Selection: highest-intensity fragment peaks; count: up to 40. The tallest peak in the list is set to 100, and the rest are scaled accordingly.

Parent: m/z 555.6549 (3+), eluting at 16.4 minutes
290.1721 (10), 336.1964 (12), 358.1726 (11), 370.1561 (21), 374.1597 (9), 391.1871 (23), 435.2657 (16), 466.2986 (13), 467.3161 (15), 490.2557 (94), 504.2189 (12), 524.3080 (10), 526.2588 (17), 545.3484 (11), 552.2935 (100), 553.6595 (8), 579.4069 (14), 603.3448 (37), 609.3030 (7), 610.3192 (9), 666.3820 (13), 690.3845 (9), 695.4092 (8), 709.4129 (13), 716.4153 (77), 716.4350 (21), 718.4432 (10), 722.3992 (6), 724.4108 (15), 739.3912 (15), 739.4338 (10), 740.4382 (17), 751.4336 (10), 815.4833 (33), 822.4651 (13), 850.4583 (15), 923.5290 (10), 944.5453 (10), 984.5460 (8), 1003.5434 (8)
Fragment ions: 391.1871 = y3; 490.2557 = y4; 603.3448 = y5; 716.4153 = y6; 815.4833 = y7; 552.2935 = b5; 722.3992 = b7; 850.4583 = b8; 695.4092 = b13(2+); 374.1597 = y3-NH3; 822.4651 = a8
Peptide call: HGIPFLGQVLLVDEK
Confidence: 99%
Chemical formula: C78H125N19O21; Theoretical neutral mass: 1663.9297 Da; Matched intensity: 54%; Bond coverage: 8 of 14; Neutral mass: 1663.943 Da; Stretches of unproven order: H1-F5, L6-G7, E14-K15

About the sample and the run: The protease here was trypsin.